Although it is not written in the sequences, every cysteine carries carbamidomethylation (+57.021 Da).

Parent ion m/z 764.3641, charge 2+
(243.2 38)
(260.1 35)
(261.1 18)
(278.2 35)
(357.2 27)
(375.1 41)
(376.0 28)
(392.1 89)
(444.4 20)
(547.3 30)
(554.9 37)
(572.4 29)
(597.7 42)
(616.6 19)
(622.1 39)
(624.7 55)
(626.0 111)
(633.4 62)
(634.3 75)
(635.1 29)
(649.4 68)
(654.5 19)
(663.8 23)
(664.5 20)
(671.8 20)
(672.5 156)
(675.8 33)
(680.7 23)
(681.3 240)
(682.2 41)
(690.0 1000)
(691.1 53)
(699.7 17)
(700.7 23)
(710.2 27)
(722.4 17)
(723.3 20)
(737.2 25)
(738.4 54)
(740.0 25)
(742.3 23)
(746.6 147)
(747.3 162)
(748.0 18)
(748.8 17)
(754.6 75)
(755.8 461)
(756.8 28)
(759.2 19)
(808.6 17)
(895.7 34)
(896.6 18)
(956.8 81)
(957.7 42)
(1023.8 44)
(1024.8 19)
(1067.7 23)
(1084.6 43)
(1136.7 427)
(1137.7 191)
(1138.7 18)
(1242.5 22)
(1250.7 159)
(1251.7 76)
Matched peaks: 690.0: b13^2, 755.8: precursor-H2O^2, 1136.7: b11, 1137.7: b11 13C, 1250.7: b12, 672.5: y12^2, 626.0: b12^2, 392.1: y3, 1251.7: b12 13C, 633.4: y5, 1084.6: y9, 278.2: y2, 260.1: y2-H2O, 572.4: b6, 444.4: b5
Suggested sequence: AITSAQGEHQINQM [99%]
Elemental formula: C62H102N20O23S
Theoretical neutral mass: 1526.7147 Da
Explained intensity: 59%
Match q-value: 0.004
From protein: Kinesin-like protein KIF21B (Kif21b, Q9QXL1)
Residues: 1407-1420

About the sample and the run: Biological source: Mus musculus. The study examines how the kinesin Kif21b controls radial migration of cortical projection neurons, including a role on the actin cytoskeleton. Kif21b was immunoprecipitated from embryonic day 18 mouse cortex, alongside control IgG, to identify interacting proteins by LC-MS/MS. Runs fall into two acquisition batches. Enzyme used for proteolysis: trypsin. Acquired on Orbitrap Exploris 480 with CID. Fragment m/z values are accurate only to about 0.5.